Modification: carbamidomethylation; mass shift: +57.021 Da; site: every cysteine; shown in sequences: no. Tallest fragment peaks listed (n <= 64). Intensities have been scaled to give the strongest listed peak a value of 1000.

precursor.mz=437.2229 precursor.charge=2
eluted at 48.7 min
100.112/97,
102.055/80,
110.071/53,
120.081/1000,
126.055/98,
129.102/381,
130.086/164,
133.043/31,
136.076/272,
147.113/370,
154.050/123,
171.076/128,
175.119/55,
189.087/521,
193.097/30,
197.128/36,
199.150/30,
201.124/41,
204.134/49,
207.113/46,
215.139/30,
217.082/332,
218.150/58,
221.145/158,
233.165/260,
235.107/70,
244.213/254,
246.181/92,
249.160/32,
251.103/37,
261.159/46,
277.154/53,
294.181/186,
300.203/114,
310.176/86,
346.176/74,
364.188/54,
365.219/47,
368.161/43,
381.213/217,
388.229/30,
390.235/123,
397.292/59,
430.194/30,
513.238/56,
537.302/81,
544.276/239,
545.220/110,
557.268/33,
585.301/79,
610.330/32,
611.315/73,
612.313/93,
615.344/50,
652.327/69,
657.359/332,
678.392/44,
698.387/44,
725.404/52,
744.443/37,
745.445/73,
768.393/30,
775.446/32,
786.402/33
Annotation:
ion	m/z
imm. E	102.055
imm. F	120.081
y1-H2O	129.102
y1-NH3	130.086
imm. Y	136.076
y1	147.113
a2	189.087
internal SF-CO	207.113
b2	217.082
internal SF	235.107
internal YS	251.103
y2-NH3	277.154
y2	294.181
y3-NH3	364.188
y3	381.213
y4	544.276
y5	657.359
y6-H2O	768.393
y6	786.402
Assignment: SELYSFK (prob. 0.99)
Mods: none; Chemical formula: C41H60N8O13; Calculated mass: 872.4280 Da; Mass error: +3.7 ppm; Explained intensity: 58%; Cleavages seen: 6 of 6; Source protein: GPI transamidase component PIG-T (EHI_001830, C4M5J7); Species: Entamoeba histolytica; Stretches of unproven order: none

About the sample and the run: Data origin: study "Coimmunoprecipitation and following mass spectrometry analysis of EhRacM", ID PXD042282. Sample organism: Entamoeba histolytica HM-1:IMSS. Sample details: strain: HM-1:IMSS; material: trophozoites; genotype: HA-EhRacM overexpression; treatment: DSP crosslinking; medium: BIS medium; extract: anti-HA co-immunoprecipitation eluate. Cleavage enzyme: trypsin. Mass spectrometer used: Orbitrap Fusion Lumos.